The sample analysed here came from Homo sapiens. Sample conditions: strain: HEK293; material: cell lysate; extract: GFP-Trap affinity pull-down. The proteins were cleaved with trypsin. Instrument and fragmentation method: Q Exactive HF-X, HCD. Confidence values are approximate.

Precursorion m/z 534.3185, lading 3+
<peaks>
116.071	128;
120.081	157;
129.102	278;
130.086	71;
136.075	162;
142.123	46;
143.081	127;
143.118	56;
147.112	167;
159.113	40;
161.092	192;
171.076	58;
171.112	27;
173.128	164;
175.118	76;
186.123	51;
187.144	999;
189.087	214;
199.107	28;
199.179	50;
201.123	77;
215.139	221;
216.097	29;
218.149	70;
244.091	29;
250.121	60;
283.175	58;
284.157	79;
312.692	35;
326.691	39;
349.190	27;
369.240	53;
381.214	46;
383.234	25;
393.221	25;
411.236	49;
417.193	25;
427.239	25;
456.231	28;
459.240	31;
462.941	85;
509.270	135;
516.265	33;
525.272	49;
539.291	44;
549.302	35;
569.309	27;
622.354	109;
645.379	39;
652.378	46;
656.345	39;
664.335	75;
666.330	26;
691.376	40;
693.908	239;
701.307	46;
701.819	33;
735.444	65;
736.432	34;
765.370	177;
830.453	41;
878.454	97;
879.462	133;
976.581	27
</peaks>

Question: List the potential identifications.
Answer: TIPGKQQLLIGAYAK - secure, 99%

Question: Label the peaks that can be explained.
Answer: 129.102 is y1-H2O; 130.086 is y1-NH3; 136.075 is imm(Y); 143.118 is internal-IG-CO; 147.112 is y1; 171.112 is internal-IG; 186.123 is internal-GK; 187.144 is a2; 201.123 is y2-NH3; 215.139 is b2; 218.149 is y2; 283.175 is internal-PGK; 381.214 is y3; 411.236 is internal-PGKQ; 462.941 is y13+++; 509.270 is y5; 539.291 is internal-PGKQQ; 622.354 is y6; 645.379 is y12++; 652.378 is internal-PGKQQL; 693.908 is y13++; 735.444 is y7; 976.581 is y9